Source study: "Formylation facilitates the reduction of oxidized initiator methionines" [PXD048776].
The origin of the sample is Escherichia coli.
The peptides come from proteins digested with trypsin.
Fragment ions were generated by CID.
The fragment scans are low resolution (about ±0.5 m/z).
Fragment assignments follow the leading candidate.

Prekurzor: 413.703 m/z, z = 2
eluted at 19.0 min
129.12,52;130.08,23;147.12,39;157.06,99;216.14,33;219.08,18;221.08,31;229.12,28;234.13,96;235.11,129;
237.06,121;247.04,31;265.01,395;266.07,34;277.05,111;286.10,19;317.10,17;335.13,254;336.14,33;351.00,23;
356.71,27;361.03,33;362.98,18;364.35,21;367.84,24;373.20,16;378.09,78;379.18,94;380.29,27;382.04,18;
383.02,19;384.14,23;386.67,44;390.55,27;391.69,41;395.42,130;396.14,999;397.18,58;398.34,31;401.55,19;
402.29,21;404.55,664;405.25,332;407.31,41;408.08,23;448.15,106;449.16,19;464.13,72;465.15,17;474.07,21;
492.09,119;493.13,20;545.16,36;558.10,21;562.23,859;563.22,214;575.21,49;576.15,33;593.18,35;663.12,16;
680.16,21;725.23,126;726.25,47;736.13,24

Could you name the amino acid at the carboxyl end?
Residue: lysine (K).

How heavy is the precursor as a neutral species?
Multiplying (m/z − 1.00728) by 2 gives a neutral mass of 825.391 Da.

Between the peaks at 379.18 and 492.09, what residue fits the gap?
The gap amounts to 112.91; the matching residue is leucine or isoleucine (L/I) at residue mass 113.08.

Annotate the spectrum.
147.12 -> y1+ +K; 234.13 -> y2+ +S; 335.13 -> y3+ +T; 448.15 -> y4+ +I; 562.23 -> y5+ +N; 725.23 -> y6+ +M(+31.99); 265.01 -> b2+ +TM(+31.99); 379.18 -> b3+ +N; 492.09 -> b4+ +I; 593.18 -> b5+ +T; 680.16 -> b6+ +S; 129.12 -> y1-H2O+; 247.04 -> b2-H2O+; 361.03 -> b3-H2O+; 474.07 -> b4-H2O+; 575.21 -> b5-H2O+; 237.06 -> a2+; 351.00 -> a3+; 464.13 -> a4+; 404.55 -> precursor-H2O++; 380.29 -> b3+ M+1; 449.16 -> y4+ M+1; 493.13 -> b4+ M+1; 563.22 -> y5+ M+1; 726.25 -> y6+ M+1

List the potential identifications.
TM(+31.99)NITSK
Est. probability: 90%

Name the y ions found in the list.
y1, y2, y3, y4, y5 and y6.